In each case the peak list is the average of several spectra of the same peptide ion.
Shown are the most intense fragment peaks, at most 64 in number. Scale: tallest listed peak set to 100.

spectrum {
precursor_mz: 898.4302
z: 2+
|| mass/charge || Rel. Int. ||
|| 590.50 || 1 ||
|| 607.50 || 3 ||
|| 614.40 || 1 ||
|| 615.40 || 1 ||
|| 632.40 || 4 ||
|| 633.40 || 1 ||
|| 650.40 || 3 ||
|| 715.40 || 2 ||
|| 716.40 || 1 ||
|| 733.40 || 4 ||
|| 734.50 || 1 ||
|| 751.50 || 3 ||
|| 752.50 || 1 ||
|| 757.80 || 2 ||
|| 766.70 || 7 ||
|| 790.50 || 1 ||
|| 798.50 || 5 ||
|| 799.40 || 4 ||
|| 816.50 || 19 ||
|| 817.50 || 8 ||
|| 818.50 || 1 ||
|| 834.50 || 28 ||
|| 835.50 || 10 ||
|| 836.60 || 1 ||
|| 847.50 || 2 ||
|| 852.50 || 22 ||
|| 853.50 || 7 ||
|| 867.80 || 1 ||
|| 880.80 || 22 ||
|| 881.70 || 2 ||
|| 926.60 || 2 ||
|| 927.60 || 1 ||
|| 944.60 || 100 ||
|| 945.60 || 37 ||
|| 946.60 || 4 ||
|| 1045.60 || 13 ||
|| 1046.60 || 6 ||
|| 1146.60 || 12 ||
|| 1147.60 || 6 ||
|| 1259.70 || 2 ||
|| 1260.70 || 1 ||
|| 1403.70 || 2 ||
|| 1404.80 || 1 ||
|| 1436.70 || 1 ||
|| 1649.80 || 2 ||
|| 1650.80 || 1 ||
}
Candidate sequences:
1. TYQGSLTTPPC(+57.02)TENVK [near certain]
Calculated mass: 1794.8458 Da; Backbone bonds with an ion: 10 of 15
Explained peaks: 632.40 b6-18, 650.40 b6, 751.50 b7, 752.50 b7 isotope, 766.70 y14(2+), 834.50 b8-18, 847.50 y7, 852.50 b8, 853.50 b8 isotope, 926.60 y8-18, 944.60 y8, 945.60 y8 isotope, 1045.60 y9, 1046.60 b10, 1146.60 y10, 1147.60 y10 isotope, 1259.70 y11, 1260.70 y11 isotope, 1403.70 y13, 1404.80 y13 isotope, 1436.70 b13, 1649.80 b15, 1650.80 b15 isotope

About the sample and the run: This one is from Rattus norvegicus. The technique used to fragment the peptides was CID. Fragment tolerance: 0.5 m/z.